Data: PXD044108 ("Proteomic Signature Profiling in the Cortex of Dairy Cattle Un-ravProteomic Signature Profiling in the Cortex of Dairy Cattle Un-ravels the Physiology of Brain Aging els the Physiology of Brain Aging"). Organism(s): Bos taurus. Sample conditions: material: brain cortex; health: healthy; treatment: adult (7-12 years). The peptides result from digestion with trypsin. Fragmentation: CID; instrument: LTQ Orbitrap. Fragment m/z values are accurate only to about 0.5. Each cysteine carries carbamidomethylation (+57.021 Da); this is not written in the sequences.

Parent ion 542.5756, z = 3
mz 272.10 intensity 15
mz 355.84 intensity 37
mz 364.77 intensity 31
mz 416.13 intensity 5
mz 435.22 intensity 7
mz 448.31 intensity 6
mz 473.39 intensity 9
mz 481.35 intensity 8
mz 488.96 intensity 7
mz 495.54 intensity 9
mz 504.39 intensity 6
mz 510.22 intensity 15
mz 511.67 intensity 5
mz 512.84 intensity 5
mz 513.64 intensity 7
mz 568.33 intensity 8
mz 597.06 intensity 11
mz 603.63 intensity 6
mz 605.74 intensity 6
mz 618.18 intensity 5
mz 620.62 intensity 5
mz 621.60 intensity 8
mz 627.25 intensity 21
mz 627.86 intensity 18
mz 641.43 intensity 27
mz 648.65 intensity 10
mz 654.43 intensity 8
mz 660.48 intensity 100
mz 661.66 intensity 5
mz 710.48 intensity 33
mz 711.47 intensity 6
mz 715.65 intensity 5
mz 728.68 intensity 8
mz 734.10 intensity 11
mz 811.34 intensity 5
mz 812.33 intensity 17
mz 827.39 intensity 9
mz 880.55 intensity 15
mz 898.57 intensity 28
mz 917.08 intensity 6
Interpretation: GPGDGAEEGGAPTGGPGSR [90%]
Modified residues: none
Mass error: -1.7 ppm
Share of listed intensity explained: 34%
Backbone bonds with an ion: 4 of 18
From protein: Cell cycle exit and neuronal differentiation 1 (CEND1, Q08DC9)
Location: 93-111
Order not fixed by the main ion series: G1-G10, P12-G14, G15-P16, G17-R19
Fragment assignments: 473.39: y5, 728.68: y8, 364.77: y8^2+, 827.39: b10, 898.57: b11, 654.43: b16^2+, 710.48: y8-H2O, 641.43: y15-H2O^2+, 880.55: b11-H2O, 568.33: b14-H2O^2+, 597.06: b15-H2O^2+